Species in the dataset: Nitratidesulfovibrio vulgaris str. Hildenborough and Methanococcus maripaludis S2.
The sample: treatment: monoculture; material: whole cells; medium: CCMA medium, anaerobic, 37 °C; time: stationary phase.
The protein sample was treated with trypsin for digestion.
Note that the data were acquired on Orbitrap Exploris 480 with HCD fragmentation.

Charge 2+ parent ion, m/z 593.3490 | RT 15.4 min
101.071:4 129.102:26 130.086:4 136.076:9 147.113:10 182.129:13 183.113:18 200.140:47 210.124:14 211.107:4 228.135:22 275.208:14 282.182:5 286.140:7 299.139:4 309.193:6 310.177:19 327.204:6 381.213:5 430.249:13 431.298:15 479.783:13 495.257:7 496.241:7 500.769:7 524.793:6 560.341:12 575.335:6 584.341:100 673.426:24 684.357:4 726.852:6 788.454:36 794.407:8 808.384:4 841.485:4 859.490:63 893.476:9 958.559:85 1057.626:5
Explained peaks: 101.071 a(1) | 129.102 y(1)-H2O | 130.086 y(1)-NH3 | 147.113 y(1) | 200.140 a(2) | 210.124 b(2)-H2O | 211.107 b(2)-NH3 | 228.135 b(2) | 275.208 y(2) | 286.140 internal-VAD | 309.193 b(3)-H2O | 310.177 b(3)-NH3 | 327.204 b(3) | 381.213 b(4)-NH3 | 430.249 y(8)^2 | 431.298 y(4) | 479.783 y(9)^2 | 495.257 b(5)-H2O | 496.241 b(5)-NH3 | 560.341 y(5) | 584.341 prec-H2O^2 | 673.426 y(6) | 788.454 y(7) | 794.407 b(8)-H2O | 841.485 y(8)-H2O | 859.490 y(8) | 893.476 b(9)-H2O | 958.559 y(9) | 1057.626 y(10)
Peptide candidates:
1. QVVADLEGVKK (99%)
Formula: C52H92N14O17; Theoretical neutral mass: 1184.6765 Da; Precursor error: +5.9 ppm; Share of listed intensity explained: 88%; Cleavages seen: 9 of 10; From protein: MIP18 family-like domain-containing protein (MMP1615, Q6LWU1); Residues: 63-73; Neutral mass: 1184.683 Da